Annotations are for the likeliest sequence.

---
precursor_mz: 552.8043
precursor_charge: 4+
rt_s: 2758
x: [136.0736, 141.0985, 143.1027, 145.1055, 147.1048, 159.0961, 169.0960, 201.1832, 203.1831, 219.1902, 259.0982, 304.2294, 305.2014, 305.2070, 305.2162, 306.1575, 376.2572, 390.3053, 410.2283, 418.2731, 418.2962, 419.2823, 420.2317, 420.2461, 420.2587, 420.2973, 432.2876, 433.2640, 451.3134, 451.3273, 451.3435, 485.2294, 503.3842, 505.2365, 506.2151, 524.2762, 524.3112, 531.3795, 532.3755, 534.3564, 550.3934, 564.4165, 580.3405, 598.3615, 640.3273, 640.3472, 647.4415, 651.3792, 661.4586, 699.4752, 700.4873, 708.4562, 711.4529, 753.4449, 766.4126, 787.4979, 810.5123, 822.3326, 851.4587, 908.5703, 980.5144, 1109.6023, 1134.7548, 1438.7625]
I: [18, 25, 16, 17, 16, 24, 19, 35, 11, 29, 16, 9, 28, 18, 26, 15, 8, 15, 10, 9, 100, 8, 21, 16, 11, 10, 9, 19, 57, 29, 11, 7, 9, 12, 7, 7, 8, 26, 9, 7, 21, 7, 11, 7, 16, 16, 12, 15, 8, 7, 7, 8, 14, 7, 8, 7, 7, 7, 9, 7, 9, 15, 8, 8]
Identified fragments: 451.3134 = y1, 305.2162 = intact tag, 433.2640 = b1, 651.3792 = b3, 647.4415 = y3-64, 580.3405 = b2, 851.4587 = b5, 980.5144 = b6, 810.5123 = y4, 534.3564 = y2-64, 598.3615 = y2
Putative peptide: (+304.21)-QFAAEEISSMVLM(+15.99)K(+304.21), 0.90
PTMs: an iTRAQ 8-plex tag on the N-terminus, oxidation on M13 and an iTRAQ 8-plex tag on K14 | Theoretical neutral mass: 2207.1791 Da | Error: +4.1 ppm | Observed mass: 2207.188 Da

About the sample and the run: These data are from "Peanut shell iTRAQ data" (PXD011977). The sample is from Arachis hypogaea. Sample details: run type: fraction series; material: shell; extract: high-pH reversed-phase peptide fraction; itraq channels: mixed treatment conditions. The peptides result from digestion with trypsin. Mass spectrometer: TripleTOF 5600.